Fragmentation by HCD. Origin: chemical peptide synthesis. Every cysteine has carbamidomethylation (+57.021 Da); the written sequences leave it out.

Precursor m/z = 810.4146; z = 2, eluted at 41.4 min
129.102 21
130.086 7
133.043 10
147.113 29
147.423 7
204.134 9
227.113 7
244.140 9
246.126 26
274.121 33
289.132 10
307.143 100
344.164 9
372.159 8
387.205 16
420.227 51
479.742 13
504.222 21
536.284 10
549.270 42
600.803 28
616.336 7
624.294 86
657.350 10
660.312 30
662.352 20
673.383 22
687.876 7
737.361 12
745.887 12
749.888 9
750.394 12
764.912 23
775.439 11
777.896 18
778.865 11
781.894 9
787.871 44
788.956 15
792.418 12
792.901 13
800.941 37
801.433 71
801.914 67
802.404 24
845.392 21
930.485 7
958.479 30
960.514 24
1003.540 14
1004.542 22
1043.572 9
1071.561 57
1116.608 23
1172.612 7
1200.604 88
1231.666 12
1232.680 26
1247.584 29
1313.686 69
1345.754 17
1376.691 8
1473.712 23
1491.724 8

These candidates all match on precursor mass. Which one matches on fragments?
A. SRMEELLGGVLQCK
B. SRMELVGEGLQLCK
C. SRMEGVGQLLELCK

The peptide is SRMEGVGQLLELCK (C).

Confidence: secure
Annotation: 129.102 (y1-H2O); 130.086 (y1-NH3); 133.043 (Imm-C(cam)); 147.113 (y1); 227.113 (b2-NH3); 244.140 (b2); 246.126 (int. LC-CO); 274.121 (int. LC); 289.132 (y2-H2O); 307.143 (y2); 420.227 (y3); 479.742 (b9^2); 504.222 (b4); 536.284 (b10^2); 549.270 (y4); 600.803 (b11^2); 657.350 (b12^2); 660.312 (b6); 662.352 (y5); 737.361 (b13^2); 775.439 (y6); 845.392 (b8); 930.485 (a9); 958.479 (b9); 960.514 (y8); 1043.572 (a10); 1071.561 (b10); 1116.608 (y10); 1172.612 (a11); 1200.604 (b11); 1313.686 (b12); 1376.691 (y12); 1473.712 (b13)